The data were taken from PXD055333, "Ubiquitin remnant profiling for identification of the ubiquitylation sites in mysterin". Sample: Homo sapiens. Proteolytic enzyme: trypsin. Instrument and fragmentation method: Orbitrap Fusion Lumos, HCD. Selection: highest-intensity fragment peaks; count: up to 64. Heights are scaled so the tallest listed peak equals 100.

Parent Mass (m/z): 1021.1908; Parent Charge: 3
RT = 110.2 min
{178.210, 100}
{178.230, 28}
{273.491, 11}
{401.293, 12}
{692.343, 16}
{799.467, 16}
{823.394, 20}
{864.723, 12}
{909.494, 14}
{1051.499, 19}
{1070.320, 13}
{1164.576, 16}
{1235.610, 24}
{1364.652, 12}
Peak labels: 692.343 = y6; 823.394 = y7 +M; 1051.499 = y9 +DI; 1164.576 = y10 +L; 1235.610 = y11 +A; 1364.652 = y12 +E; 799.467 = b7
Assignment: LTSAIAK(+114.04)QEDVSVQLEALDIMADMLSR
Conf.: fairly high
Competing matches: none found
Modifications: a diglycine remnant of ubiquitin on K7 | Chemical formula: C129H221N35O46S2 | Calculated mass: 3060.5471 Da | Intensity explained: 39% | Bond coverage: 7 of 26 | From protein: Cullin-associated NEDD8-dissociated protein 1 (CAND1, Q86VP6) | Position in protein: 138-164 | Residues whose order the peaks leave open: L1-K7, Q8-L15, D19-I20, A22-R27